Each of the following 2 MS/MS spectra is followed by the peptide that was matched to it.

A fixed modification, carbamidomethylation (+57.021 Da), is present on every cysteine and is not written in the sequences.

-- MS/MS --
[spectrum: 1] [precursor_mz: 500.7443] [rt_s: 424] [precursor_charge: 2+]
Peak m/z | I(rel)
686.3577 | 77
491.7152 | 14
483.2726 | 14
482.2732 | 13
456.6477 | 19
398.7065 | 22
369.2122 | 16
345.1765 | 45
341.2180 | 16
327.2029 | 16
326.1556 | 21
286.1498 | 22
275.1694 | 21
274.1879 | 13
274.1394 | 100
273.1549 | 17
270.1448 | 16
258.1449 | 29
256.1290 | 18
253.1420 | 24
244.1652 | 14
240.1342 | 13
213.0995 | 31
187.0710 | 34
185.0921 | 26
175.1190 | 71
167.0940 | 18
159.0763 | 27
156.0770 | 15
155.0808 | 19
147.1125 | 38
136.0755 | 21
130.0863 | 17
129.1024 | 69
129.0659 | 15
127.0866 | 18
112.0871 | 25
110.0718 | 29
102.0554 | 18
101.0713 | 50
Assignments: {"175.1190": "y1", "686.3577": "y6", "187.0710": "b2", "286.1498": "y2-NH3", "398.7065": "y7-H2O++", "159.0763": "a2", "256.1290": "PTG internal", "101.0713": "immonium Q", "102.0554": "immonium E", "112.0871": "immonium R-NH3"}
Candidate: GEQPTGQQR
ID confidence: 90%
Close rivals: -
Mods: none | Molecular formula: C39H65N15O16 | Explained intensity: 33% | Order not shown by the fragments: G1-E2, P4-Q8

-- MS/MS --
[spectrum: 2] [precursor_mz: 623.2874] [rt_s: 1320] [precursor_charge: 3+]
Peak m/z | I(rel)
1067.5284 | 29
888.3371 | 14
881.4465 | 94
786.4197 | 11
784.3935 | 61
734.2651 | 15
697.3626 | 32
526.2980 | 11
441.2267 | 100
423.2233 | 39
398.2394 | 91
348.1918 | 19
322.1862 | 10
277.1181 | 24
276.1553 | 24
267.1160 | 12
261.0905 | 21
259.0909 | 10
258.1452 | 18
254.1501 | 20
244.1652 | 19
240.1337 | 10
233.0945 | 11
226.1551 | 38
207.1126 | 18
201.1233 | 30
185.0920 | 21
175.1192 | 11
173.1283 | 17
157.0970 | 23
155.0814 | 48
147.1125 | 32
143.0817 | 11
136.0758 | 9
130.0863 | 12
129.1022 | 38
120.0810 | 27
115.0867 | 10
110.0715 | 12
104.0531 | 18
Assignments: {"147.1125": "y1", "244.1652": "y2", "398.2394": "y4", "526.2980": "y6", "697.3626": "y8", "784.3935": "y9", "881.4465": "y10", "441.2267": "y10++", "261.0905": "b2", "734.2651": "b7", "888.3371": "b9", "129.1022": "y1-H2O", "130.0863": "y1-NH3", "226.1551": "y2-H2O", "233.0945": "a2", "155.0814": "PG internal", "157.0970": "GV internal", "185.0920": "PS internal", "254.1501": "PGV internal", "259.0909": "EE internal", "104.0531": "immonium M"}
Candidate: MEEESGAPGVPSGNGAPGPK
ID confidence: 99%
Close rivals: -
Mods: none | Molecular formula: C77H122N22O30S | Explained intensity: 68% | Order not shown by the fragments: M1-E2, E3-A7, P8-G9, G13-N14, G15-A16, P17-G18

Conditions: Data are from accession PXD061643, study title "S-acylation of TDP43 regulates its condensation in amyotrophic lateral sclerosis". Species of origin: Homo sapiens. For digestion, trypsin was used. Spectra from Q Exactive, fragmentation method HCD.